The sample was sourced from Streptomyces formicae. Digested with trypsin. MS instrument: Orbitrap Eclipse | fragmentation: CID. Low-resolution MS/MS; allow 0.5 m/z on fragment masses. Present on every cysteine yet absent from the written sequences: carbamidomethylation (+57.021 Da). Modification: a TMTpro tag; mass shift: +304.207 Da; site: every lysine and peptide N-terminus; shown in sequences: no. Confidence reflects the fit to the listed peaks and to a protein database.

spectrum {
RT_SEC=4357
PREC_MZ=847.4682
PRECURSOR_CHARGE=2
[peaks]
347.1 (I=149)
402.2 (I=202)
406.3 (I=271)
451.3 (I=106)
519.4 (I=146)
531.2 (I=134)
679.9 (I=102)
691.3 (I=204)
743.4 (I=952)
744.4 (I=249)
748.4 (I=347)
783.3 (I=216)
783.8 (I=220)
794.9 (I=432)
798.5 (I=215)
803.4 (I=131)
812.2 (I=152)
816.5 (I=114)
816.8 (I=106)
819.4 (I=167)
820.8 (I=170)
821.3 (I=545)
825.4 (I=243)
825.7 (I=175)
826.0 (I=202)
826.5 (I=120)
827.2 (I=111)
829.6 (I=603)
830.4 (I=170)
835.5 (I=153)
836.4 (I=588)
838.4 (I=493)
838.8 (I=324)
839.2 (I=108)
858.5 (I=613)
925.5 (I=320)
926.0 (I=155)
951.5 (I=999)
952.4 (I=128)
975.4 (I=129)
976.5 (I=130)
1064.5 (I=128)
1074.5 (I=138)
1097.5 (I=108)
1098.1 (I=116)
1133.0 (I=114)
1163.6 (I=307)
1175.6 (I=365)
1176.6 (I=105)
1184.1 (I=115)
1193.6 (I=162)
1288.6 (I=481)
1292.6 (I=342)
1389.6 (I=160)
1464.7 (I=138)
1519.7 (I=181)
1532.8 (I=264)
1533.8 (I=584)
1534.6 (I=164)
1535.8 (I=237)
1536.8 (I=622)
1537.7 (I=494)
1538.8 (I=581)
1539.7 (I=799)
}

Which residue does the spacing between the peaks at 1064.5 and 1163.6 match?
The peaks are 99.1 apart, matching valine (V) with residue mass 99.1.

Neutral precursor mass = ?
1692.922 Da, calculated as (m/z − 1.00728) × 2.

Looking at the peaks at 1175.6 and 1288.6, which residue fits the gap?
The peaks are 113.0 apart, matching leucine or isoleucine (L/I) with residue mass 113.1.

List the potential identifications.
#1 TLTTDDLVELNR, probability 99%

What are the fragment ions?
y3	402.2
b1	406.3
b2	519.4
y4	531.2
y6	743.4
y6 isotope	744.4
b5	836.4
prec-H2O++	838.4
y7	858.5
b6	951.5
b6 isotope	952.4
b7	1064.5
y9	1074.5
b8	1163.6
y10	1175.6
y10 isotope	1176.6
y11	1288.6
b9	1292.6
b11	1519.7